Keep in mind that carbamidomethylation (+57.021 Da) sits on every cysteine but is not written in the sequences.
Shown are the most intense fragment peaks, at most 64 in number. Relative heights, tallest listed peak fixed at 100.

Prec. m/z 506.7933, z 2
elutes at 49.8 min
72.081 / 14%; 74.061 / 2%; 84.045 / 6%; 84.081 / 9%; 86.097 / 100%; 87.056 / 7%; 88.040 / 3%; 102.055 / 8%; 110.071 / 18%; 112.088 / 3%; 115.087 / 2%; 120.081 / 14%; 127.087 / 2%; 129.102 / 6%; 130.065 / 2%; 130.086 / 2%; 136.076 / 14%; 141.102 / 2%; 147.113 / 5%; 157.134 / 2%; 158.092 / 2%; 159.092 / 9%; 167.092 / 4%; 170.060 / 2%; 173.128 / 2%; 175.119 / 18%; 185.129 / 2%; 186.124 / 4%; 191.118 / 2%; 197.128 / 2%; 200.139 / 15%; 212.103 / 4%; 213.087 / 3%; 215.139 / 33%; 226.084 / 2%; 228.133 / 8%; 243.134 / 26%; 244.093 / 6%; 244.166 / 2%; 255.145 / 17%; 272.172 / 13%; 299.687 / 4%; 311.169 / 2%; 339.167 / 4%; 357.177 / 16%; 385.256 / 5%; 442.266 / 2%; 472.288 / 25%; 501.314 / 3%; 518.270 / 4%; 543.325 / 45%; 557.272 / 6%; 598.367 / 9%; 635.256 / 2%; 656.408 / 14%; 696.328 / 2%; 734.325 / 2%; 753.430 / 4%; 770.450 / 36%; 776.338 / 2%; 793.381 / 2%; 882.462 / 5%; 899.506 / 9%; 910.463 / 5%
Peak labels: 175.119 y1 | 272.172 y2 | 385.256 y3 | 472.288 y4 | 543.325 y5 | 656.408 y6 | 770.450 y7 | 243.134 b2 | 357.177 b3 | 158.092 y1-NH3 | 255.145 y2-NH3 | 228.133 y4-NH3(2+) | 753.430 y7-NH3 | 882.462 y8-NH3 | 339.167 b3-H2O | 215.139 a2 | 157.134 internal-LA-CO | 185.129 internal-LA | 226.084 internal-EN-H2O | 244.093 internal-EN | 84.045 Imm-E-H2O | 86.097 Imm-L/I | 87.056 Imm-N | 102.055 Imm-E | 112.088 Imm-R-NH3
Assignment: LENLASLPR - 99%
Molecular formula: C44H77N13O14
Theoretical neutral mass: 1011.5713 Da
Precursor error: +0.7 ppm
Intensity explained: 67%
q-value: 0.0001
Observed mass: 1011.572 Da

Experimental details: Sample organism: Dreissena polymorpha. The digesting enzyme was trypsin. Source instrument: Q Exactive HF.